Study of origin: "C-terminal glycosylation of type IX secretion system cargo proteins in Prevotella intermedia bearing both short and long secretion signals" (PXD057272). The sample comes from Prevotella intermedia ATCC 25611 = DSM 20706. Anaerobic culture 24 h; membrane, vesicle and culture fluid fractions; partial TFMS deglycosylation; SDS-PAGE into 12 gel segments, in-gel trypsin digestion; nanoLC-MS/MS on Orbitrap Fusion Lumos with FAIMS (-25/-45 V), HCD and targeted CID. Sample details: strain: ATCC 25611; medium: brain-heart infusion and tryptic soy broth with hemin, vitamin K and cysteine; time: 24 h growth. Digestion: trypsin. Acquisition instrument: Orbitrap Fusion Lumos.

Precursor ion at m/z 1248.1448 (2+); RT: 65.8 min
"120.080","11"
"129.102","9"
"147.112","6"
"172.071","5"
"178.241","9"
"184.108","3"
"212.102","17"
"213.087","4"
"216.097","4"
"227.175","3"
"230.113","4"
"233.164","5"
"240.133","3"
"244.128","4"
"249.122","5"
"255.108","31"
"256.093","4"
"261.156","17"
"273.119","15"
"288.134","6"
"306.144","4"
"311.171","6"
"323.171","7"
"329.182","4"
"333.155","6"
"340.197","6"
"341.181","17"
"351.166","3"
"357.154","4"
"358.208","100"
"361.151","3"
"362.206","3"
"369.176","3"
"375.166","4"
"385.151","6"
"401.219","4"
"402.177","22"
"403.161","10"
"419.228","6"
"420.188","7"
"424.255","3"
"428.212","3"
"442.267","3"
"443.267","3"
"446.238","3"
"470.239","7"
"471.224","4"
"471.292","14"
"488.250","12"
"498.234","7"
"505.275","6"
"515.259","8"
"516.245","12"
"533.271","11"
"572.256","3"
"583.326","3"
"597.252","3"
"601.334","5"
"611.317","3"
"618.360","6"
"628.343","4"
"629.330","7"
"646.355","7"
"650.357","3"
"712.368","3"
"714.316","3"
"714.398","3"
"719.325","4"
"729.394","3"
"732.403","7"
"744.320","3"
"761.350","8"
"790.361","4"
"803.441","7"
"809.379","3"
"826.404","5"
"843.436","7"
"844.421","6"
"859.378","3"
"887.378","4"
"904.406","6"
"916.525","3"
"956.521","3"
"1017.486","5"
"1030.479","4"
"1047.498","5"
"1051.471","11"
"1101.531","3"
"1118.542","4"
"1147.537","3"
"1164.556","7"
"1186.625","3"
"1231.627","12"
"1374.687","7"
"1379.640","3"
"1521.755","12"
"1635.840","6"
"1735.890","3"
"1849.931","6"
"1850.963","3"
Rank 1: NGTFLLNTIFE(+14.02)GEELANFIPNK [strong]
Monoisotopic mass: 2494.2744 Da; Precursor mass error: +0.3 ppm; Intensity explained: 70%; Cleavages seen: 17 of 21
Fragment annotation: immonium F = 120.080, y1-H2O = 129.102, y1 = 147.112, b2 = 172.071, int. PN-CO = 184.108, int. PN = 212.102, int. NT = 216.097, int. LL = 227.175, y2-NH3 = 244.128, int. TF = 249.122, b3-H2O = 255.108, b3-NH3 = 256.093, y2 = 261.156, b3 = 273.119, int. GTF-H2O = 288.134, int. GTF = 306.144, int. LNT-H2O = 311.171, int. LNT = 329.182, int. ANF = 333.155, y3-H2O = 340.197, y3-NH3 = 341.181, y3 = 358.208, int. TFL = 362.206, b4-H2O = 402.177, b4-NH3 = 403.161, int. GTFL = 419.228, b4 = 420.188, int. ELAN = 428.212, int. LLNT = 442.267, int. LANF = 446.238, y4 = 471.292, a5 = 505.275, b5-H2O = 515.259, b5-NH3 = 516.245, b5 = 533.271, y5-NH3 = 601.334, y5 = 618.360, b6-H2O = 628.343, b6-NH3 = 629.330, b6 = 646.355, y6 = 732.403, y7 = 803.441, b8-H2O = 843.436, b8-NH3 = 844.421, y8 = 916.525, b9-H2O = 956.521, y11 = 1231.627, y12 = 1374.687, y13 = 1521.755, y15 = 1735.890, y16 = 1849.931